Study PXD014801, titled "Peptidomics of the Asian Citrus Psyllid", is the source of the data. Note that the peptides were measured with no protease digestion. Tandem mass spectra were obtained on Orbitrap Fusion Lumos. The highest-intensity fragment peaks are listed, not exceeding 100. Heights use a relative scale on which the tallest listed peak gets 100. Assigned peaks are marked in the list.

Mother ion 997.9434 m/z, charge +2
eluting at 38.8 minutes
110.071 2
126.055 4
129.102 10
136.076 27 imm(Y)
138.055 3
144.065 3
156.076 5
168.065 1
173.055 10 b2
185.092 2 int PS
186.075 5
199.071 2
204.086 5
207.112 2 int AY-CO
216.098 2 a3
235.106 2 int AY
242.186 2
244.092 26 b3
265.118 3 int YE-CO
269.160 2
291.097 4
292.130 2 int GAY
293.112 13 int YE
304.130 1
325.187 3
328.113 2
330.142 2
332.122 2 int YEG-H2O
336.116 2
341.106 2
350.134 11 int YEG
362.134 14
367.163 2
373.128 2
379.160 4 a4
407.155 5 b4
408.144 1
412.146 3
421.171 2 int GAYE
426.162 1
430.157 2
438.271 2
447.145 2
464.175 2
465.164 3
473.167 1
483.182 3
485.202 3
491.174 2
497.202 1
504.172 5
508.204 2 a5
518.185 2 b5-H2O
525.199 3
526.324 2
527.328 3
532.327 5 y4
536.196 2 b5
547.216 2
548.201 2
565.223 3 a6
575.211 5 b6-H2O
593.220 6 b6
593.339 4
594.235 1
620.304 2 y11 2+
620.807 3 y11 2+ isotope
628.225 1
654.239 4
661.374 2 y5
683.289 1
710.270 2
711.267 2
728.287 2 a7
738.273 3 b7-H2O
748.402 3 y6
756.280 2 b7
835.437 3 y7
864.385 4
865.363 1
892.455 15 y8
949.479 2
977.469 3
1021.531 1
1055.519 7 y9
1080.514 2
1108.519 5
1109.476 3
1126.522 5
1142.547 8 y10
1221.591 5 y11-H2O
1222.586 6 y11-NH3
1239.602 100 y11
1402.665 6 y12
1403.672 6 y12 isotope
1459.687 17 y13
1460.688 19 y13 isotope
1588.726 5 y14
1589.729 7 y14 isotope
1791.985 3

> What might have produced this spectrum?
- DGAYEGYPSYGSSERLMI - 0.99

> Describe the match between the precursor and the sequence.
m/z (calc) = 997.9437; error = -0.3 ppm.

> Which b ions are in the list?
b2, b3, b4, b5, b6 and b7.

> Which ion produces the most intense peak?
m/z 1239.602: y11, the last 11 residues (PSYGSSERLMI), charge 1+.

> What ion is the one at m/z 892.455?
At m/z 892.455: y8, corresponding to the last 8 residues (GSSERLMI), charge 1+.